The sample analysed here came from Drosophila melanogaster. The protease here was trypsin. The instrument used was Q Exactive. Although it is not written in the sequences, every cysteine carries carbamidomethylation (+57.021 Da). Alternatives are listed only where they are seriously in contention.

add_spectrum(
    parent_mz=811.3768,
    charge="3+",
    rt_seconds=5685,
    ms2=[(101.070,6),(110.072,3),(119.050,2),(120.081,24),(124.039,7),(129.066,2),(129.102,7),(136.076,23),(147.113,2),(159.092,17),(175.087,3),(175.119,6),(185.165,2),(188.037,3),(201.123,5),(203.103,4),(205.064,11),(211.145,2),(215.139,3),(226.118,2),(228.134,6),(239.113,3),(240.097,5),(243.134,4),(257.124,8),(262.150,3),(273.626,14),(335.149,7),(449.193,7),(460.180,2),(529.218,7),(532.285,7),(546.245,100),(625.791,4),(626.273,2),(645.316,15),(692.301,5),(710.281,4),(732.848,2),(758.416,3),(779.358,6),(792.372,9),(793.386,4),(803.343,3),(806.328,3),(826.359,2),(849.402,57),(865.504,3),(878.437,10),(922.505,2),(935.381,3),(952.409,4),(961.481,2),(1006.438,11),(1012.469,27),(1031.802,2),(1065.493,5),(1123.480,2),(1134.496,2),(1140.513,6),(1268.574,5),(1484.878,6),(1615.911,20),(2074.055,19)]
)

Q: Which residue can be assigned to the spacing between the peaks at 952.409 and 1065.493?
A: gap=113.084; residue=leucine or isoleucine (L/I); residue mass=113.084

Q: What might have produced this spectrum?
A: GM[+15.9949]IDNYLELVQQYGFVPGCGR
How sure: strong, 90%
Other contenders: none in contention

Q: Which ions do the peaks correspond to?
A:
Imm-Q	101.070
Imm-F	120.081
Imm-Y	136.076
y1	175.119
b2	205.064
LE-CO internal	215.139
VQ internal	228.134
LE internal	243.134
QQ internal	257.124
y5^2	273.626
y4	449.193
y5-NH3	529.218
y5	546.245
y6	645.316
b6	710.281
y20^3	792.372
y8	849.402
b8-NH3	935.381
b8	952.409
y9	1012.469
b9	1065.493
y11	1268.574